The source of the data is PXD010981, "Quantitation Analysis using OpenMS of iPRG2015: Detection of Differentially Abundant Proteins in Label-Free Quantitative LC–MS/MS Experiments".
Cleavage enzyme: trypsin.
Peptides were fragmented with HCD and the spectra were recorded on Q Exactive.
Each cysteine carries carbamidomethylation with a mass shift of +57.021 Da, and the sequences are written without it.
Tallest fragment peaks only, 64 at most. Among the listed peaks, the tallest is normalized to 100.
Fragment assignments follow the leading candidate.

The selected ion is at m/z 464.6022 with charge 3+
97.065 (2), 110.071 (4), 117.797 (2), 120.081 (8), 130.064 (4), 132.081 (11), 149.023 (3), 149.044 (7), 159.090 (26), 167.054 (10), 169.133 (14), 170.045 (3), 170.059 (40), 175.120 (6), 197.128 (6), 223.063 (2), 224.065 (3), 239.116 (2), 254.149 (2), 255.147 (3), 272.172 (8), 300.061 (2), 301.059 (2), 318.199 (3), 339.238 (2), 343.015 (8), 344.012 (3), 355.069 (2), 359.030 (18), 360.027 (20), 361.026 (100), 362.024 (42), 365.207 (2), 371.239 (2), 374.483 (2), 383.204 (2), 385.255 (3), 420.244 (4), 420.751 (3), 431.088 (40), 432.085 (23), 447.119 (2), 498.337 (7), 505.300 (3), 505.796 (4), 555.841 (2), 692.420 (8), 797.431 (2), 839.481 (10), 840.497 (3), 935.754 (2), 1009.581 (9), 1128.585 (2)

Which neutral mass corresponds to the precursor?
By the relation M = (m/z − 1.00728) × 3, M is 1390.785 Da.

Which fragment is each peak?
110.071 is imm. H, 120.081 is imm. F, 159.090 is imm. W, 175.120 is y1, 254.149 is int. PVG, 255.147 is y2-NH3, 272.172 is y2, 318.199 is y5^2, 383.204 is b3, 385.255 is y3, 420.244 is y7^2, 498.337 is y4, 505.300 is y9^2, 692.420 is y6, 839.481 is y7, 1009.581 is y9

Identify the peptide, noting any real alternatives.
{"WPVGLFGHLLPR": 0.99}